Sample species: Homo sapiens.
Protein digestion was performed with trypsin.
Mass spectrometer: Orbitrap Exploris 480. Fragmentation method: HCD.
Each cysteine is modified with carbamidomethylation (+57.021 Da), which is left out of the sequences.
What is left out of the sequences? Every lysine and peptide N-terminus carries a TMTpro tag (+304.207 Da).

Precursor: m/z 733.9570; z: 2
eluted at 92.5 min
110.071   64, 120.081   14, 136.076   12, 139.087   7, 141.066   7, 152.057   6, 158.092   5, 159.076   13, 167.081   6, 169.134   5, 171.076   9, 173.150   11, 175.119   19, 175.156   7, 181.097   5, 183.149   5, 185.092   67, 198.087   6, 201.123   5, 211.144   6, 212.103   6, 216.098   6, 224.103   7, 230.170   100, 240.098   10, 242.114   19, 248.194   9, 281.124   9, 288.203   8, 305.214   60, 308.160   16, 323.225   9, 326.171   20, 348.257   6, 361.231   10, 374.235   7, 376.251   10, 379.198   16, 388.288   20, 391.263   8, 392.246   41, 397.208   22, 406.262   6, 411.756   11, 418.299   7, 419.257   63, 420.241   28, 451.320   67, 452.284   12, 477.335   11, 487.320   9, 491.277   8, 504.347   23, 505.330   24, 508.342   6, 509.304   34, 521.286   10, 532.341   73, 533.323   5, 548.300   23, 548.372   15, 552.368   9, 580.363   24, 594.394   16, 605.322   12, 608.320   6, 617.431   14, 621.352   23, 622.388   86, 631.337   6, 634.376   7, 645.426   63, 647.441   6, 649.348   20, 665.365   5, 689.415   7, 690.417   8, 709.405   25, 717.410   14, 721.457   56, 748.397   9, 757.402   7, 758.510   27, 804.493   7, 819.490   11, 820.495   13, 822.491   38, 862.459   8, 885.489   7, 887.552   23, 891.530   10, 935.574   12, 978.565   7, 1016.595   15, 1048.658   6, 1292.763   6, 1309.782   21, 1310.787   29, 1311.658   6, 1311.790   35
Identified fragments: 451.320 (y1 +K), 580.363 (y2 +E), 709.405 (y3 +E), 822.491 (y4 +L), 935.574 (y5 +I), 1048.658 (y6 +I), 419.257 (b1 +N), 532.341 (b2 +I), 645.426 (b3 +I), 758.510 (b4 +L), 887.552 (b5 +E), 1016.595 (b6 +E), 391.263 (a1), 504.347 (a2), 617.431 (a3), 305.214 (intact tag)
Top candidate: NIILEEK (0.45); alternatively NLILEEK (0.25); alternatively NILLEEK (0.25)
I/L variants: identical fragment masses.
Neutral mass: 1465.899 Da